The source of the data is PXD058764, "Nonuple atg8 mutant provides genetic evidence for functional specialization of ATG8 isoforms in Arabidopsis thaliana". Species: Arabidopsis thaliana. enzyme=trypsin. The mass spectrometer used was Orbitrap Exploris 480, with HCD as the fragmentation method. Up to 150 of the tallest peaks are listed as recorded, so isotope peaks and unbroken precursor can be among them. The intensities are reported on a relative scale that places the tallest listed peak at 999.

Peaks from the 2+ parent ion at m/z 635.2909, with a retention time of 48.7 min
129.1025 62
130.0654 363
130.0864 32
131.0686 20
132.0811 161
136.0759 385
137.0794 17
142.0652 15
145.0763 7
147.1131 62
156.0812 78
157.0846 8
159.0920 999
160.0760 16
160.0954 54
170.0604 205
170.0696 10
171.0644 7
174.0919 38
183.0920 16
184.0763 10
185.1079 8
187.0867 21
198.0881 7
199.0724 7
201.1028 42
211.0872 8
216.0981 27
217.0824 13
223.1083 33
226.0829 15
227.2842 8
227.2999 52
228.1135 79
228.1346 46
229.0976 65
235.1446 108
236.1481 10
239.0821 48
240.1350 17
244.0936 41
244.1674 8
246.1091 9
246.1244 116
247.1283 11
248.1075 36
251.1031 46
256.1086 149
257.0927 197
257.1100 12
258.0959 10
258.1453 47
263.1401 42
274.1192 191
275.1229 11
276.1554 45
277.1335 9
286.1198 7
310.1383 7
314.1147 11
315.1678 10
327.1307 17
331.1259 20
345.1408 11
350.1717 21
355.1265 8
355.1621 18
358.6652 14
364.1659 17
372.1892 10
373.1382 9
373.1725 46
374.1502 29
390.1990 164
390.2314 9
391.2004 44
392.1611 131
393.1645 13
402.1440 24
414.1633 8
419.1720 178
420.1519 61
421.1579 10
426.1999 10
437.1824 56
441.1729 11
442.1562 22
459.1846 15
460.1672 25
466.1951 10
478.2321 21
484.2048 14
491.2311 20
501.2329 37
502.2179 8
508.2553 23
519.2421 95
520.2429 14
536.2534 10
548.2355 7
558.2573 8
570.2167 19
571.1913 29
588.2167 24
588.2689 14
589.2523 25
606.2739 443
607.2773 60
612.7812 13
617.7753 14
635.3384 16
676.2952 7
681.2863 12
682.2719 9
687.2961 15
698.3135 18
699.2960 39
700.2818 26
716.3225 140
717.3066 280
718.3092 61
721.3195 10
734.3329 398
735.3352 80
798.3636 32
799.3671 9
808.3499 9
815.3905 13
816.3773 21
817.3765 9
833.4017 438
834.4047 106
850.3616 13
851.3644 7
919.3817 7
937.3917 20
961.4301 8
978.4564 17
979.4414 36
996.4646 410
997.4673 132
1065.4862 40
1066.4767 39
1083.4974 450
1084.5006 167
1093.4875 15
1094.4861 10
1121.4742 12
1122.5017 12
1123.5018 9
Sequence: WSYVQSENEK (prob. 99%)
Precursor mass error: -0.1 ppm; Intensity explained: 74%; Neutral mass: 1268.567 Da; Order not fixed by the main ion series: none
Fragment ions:
imm W 159.0920
y9+ 1083.4974
y5+ 606.2739
y7+ 833.4017
y8+ 996.4646
y6+ 734.3329
imm Y 136.0759
y6-NH3+ 717.3066
b2+ 274.1192
b3-H2O+ 419.1720
y9+ 13C 1084.5006
y3+ 390.1990
b2-H2O+ 256.1086
y6-H2O+ 716.3225
y8+ 13C 997.4673
a2+ 246.1244
int(YV-CO) 235.1446
y7+ 13C 834.4047
y4+ 519.2421
y6+ 13C 735.3352
y1+ 147.1131
y1-H2O+ 129.1025
y6-NH3+ 13C 718.3092
y5+ 13C 607.2773
b3+ 437.1824
imm W 13C 160.0954
y2-H2O+ 258.1453
int(VQ) 228.1346
y3-NH3+ 373.1725
int(SY) 251.1031
y2+ 276.1554
int(YVQ) 391.2004
int(YV) 263.1401
int(EN) 244.0936
y9-H2O+ 1065.4862
y9-NH3+ 1066.4767
y4-H2O+ 501.2329
y8-NH3+ 979.4414
int(SY-CO) 223.1083
y1-NH3+ 130.0864
int(QS) 216.0981
int(SENE) 460.1672
y5-NH3+ 589.2523
a4+ 508.2553
int(SYVQ) 478.2321
int(SYV) 350.1717
y7-NH3+ 816.3773
int(SEN) 331.1259
y8-H2O+ 978.4564
int(QSE-H2O) 327.1307
imm Y 13C 137.0794
int(QSEN) 459.1846
int(EN-H2O) 226.0829
y4+ 13C 520.2429
y6-H2O++ 358.6652
y5-H2O+ 588.2689
y7-H2O+ 815.3905
int(SE) 217.0824
b2-H2O+ 13C 257.1100
int(QSE) 345.1408
b2+ 13C 275.1229
a2+ 13C 247.1283
int(YV-CO) 13C 236.1481
y3-H2O+ 372.1892
b4+ 536.2534
int(VQS) 315.1678
y7-NH3+ 13C 817.3765
int(ENE) 373.1382
int(ENE-H2O) 355.1265
y4-NH3+ 502.2179
int(QS-H2O) 198.0881
int(SE-H2O) 199.0724